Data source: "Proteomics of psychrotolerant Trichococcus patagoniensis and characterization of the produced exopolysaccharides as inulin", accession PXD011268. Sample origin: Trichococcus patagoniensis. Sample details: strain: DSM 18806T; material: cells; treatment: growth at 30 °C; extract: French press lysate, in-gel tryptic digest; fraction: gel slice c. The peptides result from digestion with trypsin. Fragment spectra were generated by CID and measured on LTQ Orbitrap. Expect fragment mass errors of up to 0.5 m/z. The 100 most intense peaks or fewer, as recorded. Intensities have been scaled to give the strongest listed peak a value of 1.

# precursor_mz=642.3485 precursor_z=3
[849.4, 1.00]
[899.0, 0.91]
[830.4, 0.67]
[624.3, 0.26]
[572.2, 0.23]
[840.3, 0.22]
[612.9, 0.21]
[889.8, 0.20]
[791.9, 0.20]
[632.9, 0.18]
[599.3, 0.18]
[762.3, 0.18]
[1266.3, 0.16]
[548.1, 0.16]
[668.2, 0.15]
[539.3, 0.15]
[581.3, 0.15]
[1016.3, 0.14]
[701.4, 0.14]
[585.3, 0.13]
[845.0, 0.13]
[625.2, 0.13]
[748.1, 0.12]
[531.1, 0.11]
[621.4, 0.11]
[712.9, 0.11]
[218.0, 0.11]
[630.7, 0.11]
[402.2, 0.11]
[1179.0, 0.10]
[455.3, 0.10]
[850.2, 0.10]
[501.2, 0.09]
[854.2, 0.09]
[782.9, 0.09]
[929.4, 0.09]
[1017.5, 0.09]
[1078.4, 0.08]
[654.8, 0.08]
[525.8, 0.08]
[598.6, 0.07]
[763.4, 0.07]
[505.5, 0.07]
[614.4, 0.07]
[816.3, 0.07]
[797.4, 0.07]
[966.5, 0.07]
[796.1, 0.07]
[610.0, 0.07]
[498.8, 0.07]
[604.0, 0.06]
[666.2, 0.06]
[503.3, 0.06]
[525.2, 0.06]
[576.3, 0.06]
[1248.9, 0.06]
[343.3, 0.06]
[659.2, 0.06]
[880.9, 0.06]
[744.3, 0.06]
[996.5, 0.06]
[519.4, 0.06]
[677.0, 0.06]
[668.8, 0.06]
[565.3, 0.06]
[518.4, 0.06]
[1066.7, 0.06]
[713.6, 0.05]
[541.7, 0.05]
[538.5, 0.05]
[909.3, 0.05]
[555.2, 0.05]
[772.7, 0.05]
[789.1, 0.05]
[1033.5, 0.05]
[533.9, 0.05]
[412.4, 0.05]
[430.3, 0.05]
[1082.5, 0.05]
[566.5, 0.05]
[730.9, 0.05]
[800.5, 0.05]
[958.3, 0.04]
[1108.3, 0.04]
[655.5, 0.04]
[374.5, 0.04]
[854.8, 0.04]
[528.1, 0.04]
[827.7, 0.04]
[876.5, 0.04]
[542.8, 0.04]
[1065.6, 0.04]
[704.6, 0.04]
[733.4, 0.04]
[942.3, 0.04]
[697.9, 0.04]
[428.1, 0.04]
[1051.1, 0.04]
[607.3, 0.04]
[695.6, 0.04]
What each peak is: y2 218.0, y4 402.2, y5 501.2, y6 572.2, y7 701.4, y8 830.4, y9 929.4, y10 1016.3, y12 1266.3, y13²⁺ 697.9, y14²⁺ 748.1, y15²⁺ 791.9, y16²⁺ 849.4, y17²⁺ 899.0, b5 531.1, b6 659.2, b8 909.3, b8²⁺ 455.3, b10²⁺ 548.1, b11²⁺ 612.9, b13²⁺ 712.9, b14²⁺ 762.3, b16²⁺ 854.2, y11-H2O²⁺ 581.3, y15-H2O²⁺ 782.9, y16-H2O²⁺ 840.3, b10-H2O²⁺ 539.3, b12-H2O²⁺ 668.2, b17²⁺ or y17-H2O²⁺ 889.8
Best candidate: KVDSTKSYSVEEAVALAK - high
PTMs: none
Explained intensity: 56%
Bond coverage: 14 of 17
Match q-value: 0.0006
Protein's organism: Trichococcus patagoniensis
Order taken from the database: S7-Y8, A15-L16, A17-K18